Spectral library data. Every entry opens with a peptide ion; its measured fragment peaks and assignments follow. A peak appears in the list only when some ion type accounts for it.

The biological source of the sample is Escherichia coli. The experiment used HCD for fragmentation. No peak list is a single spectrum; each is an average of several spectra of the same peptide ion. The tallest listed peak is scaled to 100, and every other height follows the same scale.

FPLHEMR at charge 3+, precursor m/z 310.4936
[104.052]=1 immonium M
[110.072]=13 immonium H
[120.081]=100 immonium F
[158.092]=2 y1-NH3
[175.119]=9 y1
[183.149]=19 int(PL-CO)
[211.144]=3 int(PL)
[217.134]=1 a2
[251.150]=3 int(LH)
[261.470]=4 y6³⁺
[267.108]=3 int(HE)
[286.633]=29 y4²⁺
[306.159]=12 y2
[343.176]=8 y5²⁺
[348.205]=1 int(PLH)
[391.702]=7 y6²⁺
[417.192]=1 y3-H2O
[435.202]=12 y3
[555.235]=2 y4-NH3
[572.260]=27 y4
[685.344]=11 y5
Certainty: 99%

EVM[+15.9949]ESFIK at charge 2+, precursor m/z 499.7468
[102.055]=23 a1
[120.081]=69 immonium F
[129.102]=84 y1-H2O
[130.086]=64 y1-NH3
[147.113]=100 y1
[201.124]=86 a2
[260.197]=36 y2
[358.143]=42 b3-H2O
[407.266]=15 y3
[494.297]=30 y4
[605.331]=15 y5-H2O
[623.342]=26 y5
[706.377]=28 y6-CH4SO
[770.375]=22 y6
Certainty: 99%

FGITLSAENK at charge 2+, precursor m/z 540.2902
[120.081]=100 immonium F
[129.102]=41 y1-H2O
[130.087]=18 y1-NH3
[147.113]=21 y1
[177.103]=13 a2
[205.098]=27 b2
[261.156]=35 y2
[372.186]=12 y3-H2O
[461.237]=15 y4
[548.269]=45 y5
[661.351]=28 y6
[762.401]=54 y7
[932.508]=16 y9
Certainty: 99%